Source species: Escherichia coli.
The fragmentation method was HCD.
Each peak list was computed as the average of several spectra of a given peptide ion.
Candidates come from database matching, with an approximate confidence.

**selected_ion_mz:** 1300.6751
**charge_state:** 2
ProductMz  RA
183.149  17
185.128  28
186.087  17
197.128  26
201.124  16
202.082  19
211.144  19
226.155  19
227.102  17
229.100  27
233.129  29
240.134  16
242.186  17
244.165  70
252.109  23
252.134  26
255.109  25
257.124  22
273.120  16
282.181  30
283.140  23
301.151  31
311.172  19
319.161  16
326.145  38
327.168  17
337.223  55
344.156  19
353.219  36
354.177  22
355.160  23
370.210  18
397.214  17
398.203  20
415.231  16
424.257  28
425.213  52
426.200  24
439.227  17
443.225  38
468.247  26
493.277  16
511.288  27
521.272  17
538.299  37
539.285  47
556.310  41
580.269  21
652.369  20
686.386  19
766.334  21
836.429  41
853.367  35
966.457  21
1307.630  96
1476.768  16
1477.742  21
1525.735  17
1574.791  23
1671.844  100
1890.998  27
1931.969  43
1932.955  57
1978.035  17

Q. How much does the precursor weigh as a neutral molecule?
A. Mass (neutral) 2599.336 Da, computed as (m/z − 1.00728) × 2.

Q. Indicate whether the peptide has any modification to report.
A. Modifications to report: none.

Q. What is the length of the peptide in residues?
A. 25 residues in total.

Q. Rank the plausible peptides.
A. IAANSVIPYPPGIPMLLSGENFGDK 99%

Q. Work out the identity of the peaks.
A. 185.128 (b2) | 252.134 (internal-PPG) | 255.109 (internal-ANS-H2O) | 257.124 (internal-AAN) | 273.120 (internal-ANS) | 301.151 (y3-H2O) | 319.161 (y3) | 344.156 (internal-AANS) | 370.210 (b4) | 439.227 (b5-H2O) | 538.299 (b6-H2O) | 539.285 (b6-NH3) | 556.310 (b6) | 580.269 (y5) | 652.369 (b7-NH3) | 766.334 (y7) | 836.429 (y16++) | 853.367 (y8) | 966.457 (y9) | 1307.630 (y12) | 1477.742 (y14) | 1574.791 (y15) | 1671.844 (y16) | 1931.969 (y18) | 1932.955 (y18 M+1)